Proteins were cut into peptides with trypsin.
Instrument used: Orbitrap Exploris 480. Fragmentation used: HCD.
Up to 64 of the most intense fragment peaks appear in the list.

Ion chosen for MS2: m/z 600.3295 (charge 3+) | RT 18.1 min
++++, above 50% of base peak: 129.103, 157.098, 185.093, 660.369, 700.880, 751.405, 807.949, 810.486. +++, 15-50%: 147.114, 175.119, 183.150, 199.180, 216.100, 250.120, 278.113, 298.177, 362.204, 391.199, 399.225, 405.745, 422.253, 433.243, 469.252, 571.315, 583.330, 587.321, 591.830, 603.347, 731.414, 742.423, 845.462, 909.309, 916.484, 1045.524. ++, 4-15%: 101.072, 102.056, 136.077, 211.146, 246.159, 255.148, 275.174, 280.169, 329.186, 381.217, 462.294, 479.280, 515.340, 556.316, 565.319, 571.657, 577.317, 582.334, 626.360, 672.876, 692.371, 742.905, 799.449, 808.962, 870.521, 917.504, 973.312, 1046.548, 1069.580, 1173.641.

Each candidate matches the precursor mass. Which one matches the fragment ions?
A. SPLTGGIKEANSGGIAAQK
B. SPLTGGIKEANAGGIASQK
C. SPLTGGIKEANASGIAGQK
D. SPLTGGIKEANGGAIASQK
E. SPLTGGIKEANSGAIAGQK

B
Matched b and y fragment ions: 15 for A, 19 for B, 16 for C, 17 for D and 15 for E.

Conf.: 0.99
Fragment ions: 101.072 Imm-Q, 102.056 Imm-E, 129.103 y1-H2O, 147.114 y1, 157.098 a2, 183.150 internal-PL-CO, 185.093 b2, 211.146 internal-PL, 216.100 internal-SQ, 275.174 y2, 280.169 b3-H2O, 298.177 b3, 329.186 internal-KEA, 362.204 y3, 381.217 b4-H2O, 399.225 b4, 433.243 y4, 469.252 b10-NH3^2, 571.315 y18^3, 587.321 y12^2, 603.347 y6, 626.360 b7, 660.369 y7, 692.371 y15-NH3^2, 700.880 y15^2, 731.414 y8, 751.405 y16^2, 807.949 y17^2, 845.462 y9, 916.484 y10, 1045.524 y11, 1173.641 y12